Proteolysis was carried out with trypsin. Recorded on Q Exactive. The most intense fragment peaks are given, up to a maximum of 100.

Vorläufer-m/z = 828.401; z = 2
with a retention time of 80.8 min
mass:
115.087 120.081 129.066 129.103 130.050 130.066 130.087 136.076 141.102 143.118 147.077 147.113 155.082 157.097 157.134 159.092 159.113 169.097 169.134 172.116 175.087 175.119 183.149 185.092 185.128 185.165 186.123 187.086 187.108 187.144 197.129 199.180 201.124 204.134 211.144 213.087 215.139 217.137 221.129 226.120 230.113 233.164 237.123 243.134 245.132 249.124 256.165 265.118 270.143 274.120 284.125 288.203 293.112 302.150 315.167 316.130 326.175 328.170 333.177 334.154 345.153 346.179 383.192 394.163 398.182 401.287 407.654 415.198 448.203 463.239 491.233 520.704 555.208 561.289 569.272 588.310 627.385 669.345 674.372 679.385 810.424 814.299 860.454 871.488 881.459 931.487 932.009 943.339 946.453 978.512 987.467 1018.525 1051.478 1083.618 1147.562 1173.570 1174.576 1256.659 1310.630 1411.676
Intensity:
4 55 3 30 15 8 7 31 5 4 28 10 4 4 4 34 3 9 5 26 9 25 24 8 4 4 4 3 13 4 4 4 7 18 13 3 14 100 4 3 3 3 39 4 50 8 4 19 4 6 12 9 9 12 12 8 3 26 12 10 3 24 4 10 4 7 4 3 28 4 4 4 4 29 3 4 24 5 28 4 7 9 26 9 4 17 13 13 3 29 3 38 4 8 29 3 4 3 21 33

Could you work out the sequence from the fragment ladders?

For precursor m/z 828.401 and charge 2+: neutral mass 1654.787 Da.

y ions read from the C-terminal end; the starting point is water plus a proton (19.018):
y1 147.113: +128.095 = K
y2 204.134: +57.021 = G
y3 333.177: +129.043 = E
y4 448.203: +115.026 = D
y5 561.289: +113.086 = L/I
y6 674.372: +113.083 = L/I
y7 860.454: +186.082 = W
y8 931.487: +71.033 = A
y9 1018.525: +87.038 = S
y10 1147.562: +129.037 = E
y11 1310.630: +163.068 = Y
y12 1411.676: +101.046 = T
Final y -> MH+: 244.12 = possibly F + P, or L/I + M

b ions read from the N-terminal end; the starting point is a proton (1.007):
b2 245.132: +244.125 = possibly F + P, or L/I + M
b3 346.179: +101.047 = T

Putting the steps together: {244.125}TYESAWLLDEGK. This is not a full sequence. L is written for L/I.

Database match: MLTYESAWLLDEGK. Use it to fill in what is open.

ML weighs 244.125, for the gap of 244.125.
Whole peptide: calculated 1654.791 Da, measured 1654.787.

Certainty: 0.99
Annotated peaks: y1-H2O = 129.103 | y1-NH3 = 130.087 | immonium Y = 136.076 | y1 = 147.113 | immonium W = 159.092 | y2-H2O = 186.123 | y2-NH3 = 187.108 | int LT-CO = 187.144 | int LT-H2O = 197.129 | y2 = 204.134 | int LT = 215.139 | a2 = 217.137 | int TY-CO = 237.123 | b2 = 245.132 | int TY = 265.118 | int YE = 293.112 | y3-H2O = 315.167 | b3-H2O = 328.170 | y3 = 333.177 | int SAW = 345.153 | b3 = 346.179 | int TYE = 394.163 | y4 = 448.203 | b4-H2O = 491.233 | y5 = 561.289 | y6 = 674.372 | y7 = 860.454 | y8 = 931.487 | y9 = 1018.525 | y10 = 1147.562 | y11 = 1310.630 | y12 = 1411.676